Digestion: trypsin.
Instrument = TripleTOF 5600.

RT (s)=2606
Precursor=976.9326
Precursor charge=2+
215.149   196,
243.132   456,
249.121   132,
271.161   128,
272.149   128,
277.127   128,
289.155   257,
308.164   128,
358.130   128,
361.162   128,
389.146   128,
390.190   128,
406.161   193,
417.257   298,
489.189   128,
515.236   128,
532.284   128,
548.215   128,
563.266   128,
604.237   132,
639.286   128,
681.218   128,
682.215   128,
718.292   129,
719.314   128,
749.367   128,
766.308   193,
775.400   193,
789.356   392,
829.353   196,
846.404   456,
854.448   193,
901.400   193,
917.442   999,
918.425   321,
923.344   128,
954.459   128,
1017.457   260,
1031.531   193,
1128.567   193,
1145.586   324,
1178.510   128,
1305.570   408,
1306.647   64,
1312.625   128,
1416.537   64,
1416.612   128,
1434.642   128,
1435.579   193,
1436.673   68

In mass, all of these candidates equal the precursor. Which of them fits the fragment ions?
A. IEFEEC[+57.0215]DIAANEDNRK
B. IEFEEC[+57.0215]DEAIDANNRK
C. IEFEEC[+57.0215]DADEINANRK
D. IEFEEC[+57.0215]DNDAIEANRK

Option A: IEFEEC[+57.0215]DIAANEDNRK. Totals of matched b and y ions: 9 for A, 5 for B, 5 for C and 5 for D.

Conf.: 99%
Peak labels: 417.26 -> y3 | 532.28 -> y4 | 846.40 -> y7 | 917.44 -> y8 | 1305.57 -> y11 | 1434.64 -> y12 | 243.13 -> b2 | 923.34 -> b7 | 1178.51 -> b10 | 1416.61 -> y12-H2O | 389.15 -> int. C[+57.0215]DI | 406.16 -> int. EFE